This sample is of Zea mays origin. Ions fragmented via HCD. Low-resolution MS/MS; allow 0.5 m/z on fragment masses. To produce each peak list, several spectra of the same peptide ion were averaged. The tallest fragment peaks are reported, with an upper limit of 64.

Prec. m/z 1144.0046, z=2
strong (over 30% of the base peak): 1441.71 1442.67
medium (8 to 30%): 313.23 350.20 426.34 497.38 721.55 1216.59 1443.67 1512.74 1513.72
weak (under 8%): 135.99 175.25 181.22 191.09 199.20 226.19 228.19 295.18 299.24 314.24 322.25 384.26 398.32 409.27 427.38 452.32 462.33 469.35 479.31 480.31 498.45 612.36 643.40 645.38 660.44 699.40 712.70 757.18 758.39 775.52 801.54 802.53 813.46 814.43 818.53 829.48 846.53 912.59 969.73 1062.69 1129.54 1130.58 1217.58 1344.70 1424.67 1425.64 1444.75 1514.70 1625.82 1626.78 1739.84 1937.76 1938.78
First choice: YWPTNLAPQSGC[+57.0215]VNSC[+57.0215]NYR, 99%
Modified residues: carbamidomethylation on C12 and carbamidomethylation on C16 | Chemical formula: C98H143N29O31S2 | Bond coverage: 15 of 18 | Order not fixed by the main ion series: P3-T4, G11-C12, N17-Y18
Assigned peaks:
175.25 y1+
452.32 y3+
612.36 y4+
699.40 y5+
813.46 y6+
912.59 y7+
1129.54 y9+
1216.59 y10+
1344.70 y11+
1441.71 y12+
721.55 y12++
1512.74 y13+
1625.82 y14+
1739.84 y15+
969.73 y17++
1062.69 y18++
350.20 b2+
775.52 b6+
846.53 b7+
1424.67 y12-NH3+
645.38 b5-NH3+
829.48 b7-NH3+
322.25 a2+
818.53 a7+
814.43 y6+ iso1
1130.58 y9+ iso1
1217.58 y10+ iso1
1425.64 y12-NH3+ iso1
1442.67 y12+ iso1
1513.72 y13+ iso1
1626.78 y14+ iso1